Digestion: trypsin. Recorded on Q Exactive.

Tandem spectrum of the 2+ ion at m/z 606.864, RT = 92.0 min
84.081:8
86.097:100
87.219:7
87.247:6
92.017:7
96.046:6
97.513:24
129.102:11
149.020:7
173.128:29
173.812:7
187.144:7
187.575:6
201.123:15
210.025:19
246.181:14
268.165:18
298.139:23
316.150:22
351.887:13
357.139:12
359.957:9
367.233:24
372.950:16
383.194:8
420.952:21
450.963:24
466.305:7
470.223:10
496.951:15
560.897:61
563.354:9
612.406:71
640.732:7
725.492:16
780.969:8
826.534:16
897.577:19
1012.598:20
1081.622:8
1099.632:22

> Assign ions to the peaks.
y2+ (246.181) | y6+ (612.406) | y7+ (725.492) | y8+ (826.534) | y9+ (897.577) | y10+ (1012.598) | y11+ (1099.632) | b2+ (201.123) | b3+ (316.150) | y1-H2O+ (129.102) | y11-H2O+ (1081.622) | b3-H2O+ (298.139) | b5-H2O+ (470.223) | a2+ (173.128) | int PVA (268.165) | int PVAV (367.233) | Imm-K-NH3 (84.081) | Imm-L/I (86.097)

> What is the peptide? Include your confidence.
LSDATLPVAVVK 99%

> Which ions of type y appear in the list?
y2, y6, y7, y8, y9, y10 and y11.

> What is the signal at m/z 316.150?
What appears at m/z 316.150 is b3+, namely the first 3 residues (LSD), charge 1+.